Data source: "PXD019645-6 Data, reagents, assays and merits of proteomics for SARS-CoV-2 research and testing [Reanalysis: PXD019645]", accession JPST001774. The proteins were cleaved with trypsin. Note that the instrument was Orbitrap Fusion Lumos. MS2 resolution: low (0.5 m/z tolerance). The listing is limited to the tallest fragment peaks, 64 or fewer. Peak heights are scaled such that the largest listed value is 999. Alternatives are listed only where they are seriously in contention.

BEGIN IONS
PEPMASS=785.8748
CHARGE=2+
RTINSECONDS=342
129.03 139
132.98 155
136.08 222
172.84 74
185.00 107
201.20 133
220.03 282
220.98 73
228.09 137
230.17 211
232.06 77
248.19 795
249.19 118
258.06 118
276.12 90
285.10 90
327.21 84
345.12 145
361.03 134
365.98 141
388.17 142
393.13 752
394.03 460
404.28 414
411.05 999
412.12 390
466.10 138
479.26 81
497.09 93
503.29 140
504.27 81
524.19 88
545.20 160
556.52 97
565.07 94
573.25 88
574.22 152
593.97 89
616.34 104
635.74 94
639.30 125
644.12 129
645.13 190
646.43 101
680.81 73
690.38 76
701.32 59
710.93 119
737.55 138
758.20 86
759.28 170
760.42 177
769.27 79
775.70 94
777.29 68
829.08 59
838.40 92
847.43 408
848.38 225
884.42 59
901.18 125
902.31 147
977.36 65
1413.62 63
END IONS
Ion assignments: 276.12 (y2), 404.28 (y3), 503.29 (y4), 574.22 (y5), 645.13 (y6), 760.42 (y7), 847.43 (y8), 248.19 (b2), 411.05 (b3), 524.19 (b4), 129.03 (y1-H2O), 258.06 (y2-H2O), 230.17 (b2-H2O), 393.13 (b3-H2O), 132.98 (a1), 220.03 (a2), 136.08 (Imm-Y), 412.12 (b3 isotope), 848.38 (y8 isotope)
Candidate: C[Carbamidomethyl]SYIAESDAAVKEK
Est. probability: 0.99
Could also be: none
Modified residues: carbamidomethylation on C1; Elemental formula: C66H107N17O25S; Calculated mass: 1569.7345 Da; Explained intensity: 55%; Bonds covered: 10 of 13; Measured neutral mass: 1569.735 Da; Stretches of unproven order: C1-S2, A5-E6, E13-K14